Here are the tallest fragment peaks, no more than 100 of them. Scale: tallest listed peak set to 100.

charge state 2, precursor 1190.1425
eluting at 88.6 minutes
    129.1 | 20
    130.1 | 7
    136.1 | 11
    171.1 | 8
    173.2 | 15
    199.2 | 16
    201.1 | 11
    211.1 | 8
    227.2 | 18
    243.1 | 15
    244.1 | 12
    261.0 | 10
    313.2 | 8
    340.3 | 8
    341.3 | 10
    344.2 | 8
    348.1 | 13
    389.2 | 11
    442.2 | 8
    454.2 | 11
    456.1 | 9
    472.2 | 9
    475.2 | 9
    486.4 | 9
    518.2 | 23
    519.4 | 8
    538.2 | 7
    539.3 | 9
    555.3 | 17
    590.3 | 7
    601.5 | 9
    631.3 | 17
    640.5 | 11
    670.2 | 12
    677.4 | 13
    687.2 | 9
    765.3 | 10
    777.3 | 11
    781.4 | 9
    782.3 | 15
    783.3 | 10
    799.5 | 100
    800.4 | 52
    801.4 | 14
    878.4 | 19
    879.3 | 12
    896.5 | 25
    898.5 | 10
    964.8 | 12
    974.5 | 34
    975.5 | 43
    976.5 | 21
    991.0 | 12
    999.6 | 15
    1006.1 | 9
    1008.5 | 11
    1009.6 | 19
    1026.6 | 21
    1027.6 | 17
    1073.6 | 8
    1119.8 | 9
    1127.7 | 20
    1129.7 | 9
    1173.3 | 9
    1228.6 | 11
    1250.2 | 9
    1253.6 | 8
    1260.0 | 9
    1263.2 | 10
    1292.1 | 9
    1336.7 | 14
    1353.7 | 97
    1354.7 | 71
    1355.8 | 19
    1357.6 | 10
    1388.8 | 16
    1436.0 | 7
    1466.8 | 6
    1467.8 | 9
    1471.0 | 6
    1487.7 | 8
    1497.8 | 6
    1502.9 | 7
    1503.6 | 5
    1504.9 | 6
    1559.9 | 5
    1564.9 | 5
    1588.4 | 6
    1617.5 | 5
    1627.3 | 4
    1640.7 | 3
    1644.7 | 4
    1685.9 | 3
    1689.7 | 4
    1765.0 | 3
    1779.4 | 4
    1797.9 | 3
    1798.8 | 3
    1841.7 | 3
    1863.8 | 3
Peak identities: y2 at 261.0, y3 at 348.1, y5 at 518.2, y6 at 631.3, y9 at 898.5, y10 at 999.6, y12 at 1127.7, y14 at 1353.7, y14²⁺ at 677.4, y15 at 1466.8, b2 at 227.2, b3 at 340.3, b4 at 454.2, b9 at 1026.6, y1-H2O at 129.1, y2-H2O at 243.1, y14-NH3 at 1336.7, b7-H2O at 781.4, b7-NH3 at 782.3, b8-NH3 at 896.5, b9-H2O at 1008.5, b9-NH3 at 1009.6, a2 at 199.2, a5 at 555.3, y8 or b7 at 799.5, y5+i at 519.4, b7-NH3+i at 783.3, b9+i at 1027.6, y14+i at 1354.7
Proposed sequence: LLLNEDTNLPEGATVPALGLSNK
ID confidence: very high
Other possibilities: n/a
PTMs: none
Elemental formula: C104H175N27O36
Calculated mass: 2378.2693 Da
Cleavages seen: 12 of 22
Protein: Elongator complex protein 2 (XELAEV_18033349mg, A0A974HDX1)
Protein positions: 504-526
Measured neutral mass: 2378.270 Da
Order taken from the database: E5-N8, P10-E11, G12-A13, V15-A17, G19-L20, N22-K23

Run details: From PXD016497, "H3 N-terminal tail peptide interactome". Sampled organism(s): Xenopus laevis. Recorded for this sample: material: egg extract; extract: biotinylated H3.3 N-terminal tail peptide pull-down, streptavidin beads. The proteins had been digested by trypsin. Instrument: Orbitrap Fusion; fragmentation: HCD. Fragment masses are of low resolution, good to about 0.5 m/z.